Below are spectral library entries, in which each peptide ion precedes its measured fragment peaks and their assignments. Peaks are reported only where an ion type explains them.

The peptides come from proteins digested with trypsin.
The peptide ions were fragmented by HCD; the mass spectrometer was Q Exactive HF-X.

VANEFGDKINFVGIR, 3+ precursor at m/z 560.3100
120.083	40	imm. F
143.120	100	a2
158.094	17	y1-NH3
171.115	59	b2
175.121	23	y1
186.090	24	internal-AN
216.101	21	internal-NE-CO
226.086	13	internal-NE-H2O
244.097	33	internal-NE
285.159	25	b3
315.135	14	internal-ANE
345.229	48	y3
391.166	11	internal-NEF
444.299	29	y4
473.804	15	y8++
591.369	25	y5
633.361	87	y11++
688.879	19	y12-H2O++
697.884	23	y12++
705.413	72	y6
754.907	59	y13++
781.912	17	y14-NH3++
790.426	56	y14++
818.499	47	y7
946.596	12	y8
1118.643	22	y10
Est. probability: 0.99